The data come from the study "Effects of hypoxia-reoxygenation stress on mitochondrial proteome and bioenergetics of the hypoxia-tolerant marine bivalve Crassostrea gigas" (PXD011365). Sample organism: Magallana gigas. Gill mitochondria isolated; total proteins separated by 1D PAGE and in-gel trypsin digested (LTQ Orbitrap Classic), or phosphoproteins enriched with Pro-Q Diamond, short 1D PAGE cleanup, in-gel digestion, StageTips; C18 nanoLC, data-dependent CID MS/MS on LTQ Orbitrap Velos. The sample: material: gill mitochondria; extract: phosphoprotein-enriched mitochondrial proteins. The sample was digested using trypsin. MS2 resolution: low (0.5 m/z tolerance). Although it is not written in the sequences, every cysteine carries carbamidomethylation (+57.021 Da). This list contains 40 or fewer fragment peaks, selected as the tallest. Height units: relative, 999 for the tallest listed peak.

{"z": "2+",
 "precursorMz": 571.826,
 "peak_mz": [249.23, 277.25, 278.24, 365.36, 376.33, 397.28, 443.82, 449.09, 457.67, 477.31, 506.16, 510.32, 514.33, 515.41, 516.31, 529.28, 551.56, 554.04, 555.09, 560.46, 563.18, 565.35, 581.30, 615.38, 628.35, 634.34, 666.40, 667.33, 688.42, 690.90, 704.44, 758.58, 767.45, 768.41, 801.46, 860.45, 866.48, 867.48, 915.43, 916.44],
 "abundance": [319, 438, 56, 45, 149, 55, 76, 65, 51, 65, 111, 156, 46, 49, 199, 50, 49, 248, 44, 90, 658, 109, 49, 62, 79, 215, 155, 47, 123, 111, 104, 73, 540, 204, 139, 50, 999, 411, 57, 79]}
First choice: LYVTTSLFAK (0.99)
Share of listed intensity explained: 65%; Backbone bonds with an ion: 6 of 9; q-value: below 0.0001; Measured neutral mass: 1141.637 Da; Order not shown by the fragments: S6-L7, F8-K10
Ion assignments:
mz,ion
249.23,a2
277.25,b2
365.36,y3
376.33,b3
477.31,b4
515.41,y9 2+
560.46,b5-H2O
563.18,precursor-H2O 2+
565.35,y5
666.40,y6
667.33,y6 isotope
767.45,y7
768.41,y7 isotope
866.48,y8
867.48,y8 isotope